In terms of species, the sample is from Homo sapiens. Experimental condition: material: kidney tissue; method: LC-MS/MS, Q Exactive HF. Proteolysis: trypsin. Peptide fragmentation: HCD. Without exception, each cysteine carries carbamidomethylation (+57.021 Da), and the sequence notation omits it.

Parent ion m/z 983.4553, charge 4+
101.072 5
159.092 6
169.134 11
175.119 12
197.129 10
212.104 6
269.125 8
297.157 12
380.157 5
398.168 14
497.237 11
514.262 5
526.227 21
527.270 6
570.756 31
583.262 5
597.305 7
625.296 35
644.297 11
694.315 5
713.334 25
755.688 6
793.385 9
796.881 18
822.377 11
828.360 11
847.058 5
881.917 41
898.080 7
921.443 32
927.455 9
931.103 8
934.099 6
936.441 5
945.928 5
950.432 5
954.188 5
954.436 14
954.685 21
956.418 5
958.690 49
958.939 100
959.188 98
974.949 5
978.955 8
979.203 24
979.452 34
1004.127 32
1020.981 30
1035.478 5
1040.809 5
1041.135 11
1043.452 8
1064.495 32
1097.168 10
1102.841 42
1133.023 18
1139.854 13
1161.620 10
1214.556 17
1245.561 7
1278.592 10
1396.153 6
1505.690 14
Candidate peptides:
1) VPGGGEQPAQPNGWQYHSPSRPGSTAFPSQDGETGGHR (prob. 90%)
Mods: none
Elemental formula: C168H244N54O57
Theoretical neutral mass: 3929.7854 Da
Precursor mass error: +1.7 ppm
Explained intensity: 77%
From protein: Pleckstrin homology domain-containing family A member 6 (PLEKHA6, Q9Y2H5)
Position in protein: 259-296
Stretches of unproven order: G3-E6, P8-A9, P11-W14, P19-F27, G32-E33, T34-H37
Peak annotations:
  958.939 y37^4+ isotope
  959.188 y37^4+ 2nd isotope
  958.690 y37^4+
  1102.841 y31^3+
  625.296 b7
  979.452 p-17^4+ isotope
  1004.127 y28^3+
  921.443 b10
  1064.495 y21^2+
  570.756 y11^2+
  1020.981 y20^2+
  713.334 y7
  979.203 p-17^4+
  526.227 internal PGGGEQ
  1133.023 y22^2+
  1214.556 y23^2+
  398.168 internal PGGGE
  1505.690 y28^2+
  175.119 y1
  297.157 internal QPA
  497.237 b6
  169.134 a2
  828.360 y8
  197.129 b2
  1278.592 y24^2+
  793.385 b9
  978.955 p-18^4+
  269.125 internal PNG
  931.103 b27^3+
  1043.452 y10
  1245.561 y36^3+
  159.092 immonium W
  527.270 y5
  212.104 internal PN
  1396.153 b27^2+
  755.688 y22^3+
  101.072 immonium Q
  956.418 y9
  945.928 b18^2+
  583.262 internal PNGWQ